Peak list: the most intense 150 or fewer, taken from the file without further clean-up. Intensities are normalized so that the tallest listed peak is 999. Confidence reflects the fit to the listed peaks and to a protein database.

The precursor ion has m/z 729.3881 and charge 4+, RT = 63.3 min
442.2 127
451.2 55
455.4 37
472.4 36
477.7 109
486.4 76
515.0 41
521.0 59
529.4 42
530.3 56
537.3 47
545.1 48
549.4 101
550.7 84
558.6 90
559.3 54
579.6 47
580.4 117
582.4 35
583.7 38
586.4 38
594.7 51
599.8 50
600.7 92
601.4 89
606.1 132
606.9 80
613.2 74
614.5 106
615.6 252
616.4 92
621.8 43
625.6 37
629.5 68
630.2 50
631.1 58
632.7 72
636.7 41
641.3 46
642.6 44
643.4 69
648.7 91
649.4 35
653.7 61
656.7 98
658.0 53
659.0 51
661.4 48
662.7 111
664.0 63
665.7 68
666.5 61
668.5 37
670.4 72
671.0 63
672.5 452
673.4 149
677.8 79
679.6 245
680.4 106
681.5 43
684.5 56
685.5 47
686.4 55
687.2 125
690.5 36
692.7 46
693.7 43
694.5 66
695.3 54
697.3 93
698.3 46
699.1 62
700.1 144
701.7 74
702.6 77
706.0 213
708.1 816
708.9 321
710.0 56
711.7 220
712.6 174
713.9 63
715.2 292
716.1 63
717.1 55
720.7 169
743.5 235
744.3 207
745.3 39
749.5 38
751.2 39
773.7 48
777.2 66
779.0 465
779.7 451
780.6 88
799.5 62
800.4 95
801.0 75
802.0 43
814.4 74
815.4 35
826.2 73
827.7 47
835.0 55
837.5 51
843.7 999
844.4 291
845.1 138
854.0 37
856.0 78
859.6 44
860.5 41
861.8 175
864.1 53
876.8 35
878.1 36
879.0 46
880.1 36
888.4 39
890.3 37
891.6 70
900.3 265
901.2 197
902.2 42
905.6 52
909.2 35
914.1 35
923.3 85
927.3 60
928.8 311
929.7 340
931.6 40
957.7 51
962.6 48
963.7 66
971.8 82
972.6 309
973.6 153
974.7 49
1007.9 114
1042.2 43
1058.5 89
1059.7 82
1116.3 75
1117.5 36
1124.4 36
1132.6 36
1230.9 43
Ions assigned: 708.1 is y16^2+ | 779.0 is y18^2+ | 900.3 is y20^2+ | 928.8 is y21^2+ | 1007.9 is y23^2+ | 1058.5 is y24^2+ | 706.0 is y24^3+ | 687.2 is b7 | 800.4 is b8 | 615.6 is b13^2+ or y14^2+ | 843.7 is y19^2+ or b18^2+
Proposed sequence: AAKQ[Deamidated]ASEITASGIEAAANAAGQAAAQAASGKK
Conf.: 0.50
Next best: AAKQASEITASGIEAAAN[Deamidated]AAGQAAAQAASGKK, probability 0.10; AAKQASEITASGIEAAANAAGQAAAQ[Deamidated]AASGKK, probability 0.05; AAKQASEITASGIEAAANAAGQ[Deamidated]AAAQAASGKK, probability 0.05; anything else, probability 0.30
Localization is not certain.

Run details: Recorded for this sample: organism: Azotobacter chroococcum; strain: NCIMB 8003; material: cells. Proteolysis: trypsin. Which instrument and fragmentation? Orbitrap Fusion and CID. MS2 resolution: low (0.5 m/z tolerance).